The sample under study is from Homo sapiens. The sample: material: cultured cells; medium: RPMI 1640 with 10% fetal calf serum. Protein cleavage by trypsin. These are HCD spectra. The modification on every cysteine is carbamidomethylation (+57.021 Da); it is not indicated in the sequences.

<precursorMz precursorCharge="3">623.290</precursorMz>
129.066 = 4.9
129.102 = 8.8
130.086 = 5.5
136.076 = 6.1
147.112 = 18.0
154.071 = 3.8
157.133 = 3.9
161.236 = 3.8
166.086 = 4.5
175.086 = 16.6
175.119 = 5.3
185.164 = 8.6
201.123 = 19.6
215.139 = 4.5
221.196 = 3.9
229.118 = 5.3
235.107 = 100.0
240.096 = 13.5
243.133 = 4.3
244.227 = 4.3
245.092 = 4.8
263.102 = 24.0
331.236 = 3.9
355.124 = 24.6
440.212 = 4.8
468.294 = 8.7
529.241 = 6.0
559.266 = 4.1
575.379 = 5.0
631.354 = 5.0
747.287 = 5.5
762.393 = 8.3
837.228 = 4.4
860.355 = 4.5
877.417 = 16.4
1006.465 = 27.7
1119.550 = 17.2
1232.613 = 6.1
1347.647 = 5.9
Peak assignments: 147.11 -> y1 +K, 331.24 -> y3 +AI, 468.29 -> y4 +H, 631.35 -> y5 +Y, 762.39 -> y6 +M, 877.42 -> y7 +D, 1006.47 -> y8 +E, 1119.55 -> y9 +L, 1232.61 -> y10 +I, 1347.65 -> y11 +D, 263.10 -> b2 +DF, 129.10 -> y1-H2O, 130.09 -> y1-NH3, 245.09 -> b2-H2O, 235.11 -> a2, 201.12 -> DI-CO internal, 215.14 -> LE-CO internal, 229.12 -> DI internal, 243.13 -> LE internal, 136.08 -> immonium Y
Candidate: DFEQDILEDMYHAIK as its M+1 isotope (good)
Formula: C83H123N19O28S | Theoretical neutral mass: 1865.8506 Da | Protein match: Golgi-specific brefeldin A-resistance guanine nucleotide exchange factor 1 (GBF1, Q92538) | Location: 867-881 | Neutral mass: 1866.848 Da (M+1 peak)